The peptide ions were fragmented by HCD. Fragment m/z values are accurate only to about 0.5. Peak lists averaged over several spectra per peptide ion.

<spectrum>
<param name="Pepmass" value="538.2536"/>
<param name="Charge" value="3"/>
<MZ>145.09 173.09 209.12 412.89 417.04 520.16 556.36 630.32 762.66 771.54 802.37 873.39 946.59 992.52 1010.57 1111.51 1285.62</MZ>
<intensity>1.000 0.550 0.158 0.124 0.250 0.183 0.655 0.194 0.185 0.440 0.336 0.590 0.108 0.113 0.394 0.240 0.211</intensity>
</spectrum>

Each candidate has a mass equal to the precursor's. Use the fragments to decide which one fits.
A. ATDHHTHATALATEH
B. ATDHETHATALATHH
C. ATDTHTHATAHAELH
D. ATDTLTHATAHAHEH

Answer: D
How many b and y ions match? 2 for A, 2 for B, 2 for C and 8 for D.

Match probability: 99%
Labelled peaks: a2 at 145.09, b2 at 173.09, y10^2 at 556.36, y5 at 630.32, y14-H2O^2 at 762.66, y14^2 at 771.54, y7 at 802.37, y8 at 873.39, y9-H2O at 992.52, y9 at 1010.57, y10 at 1111.51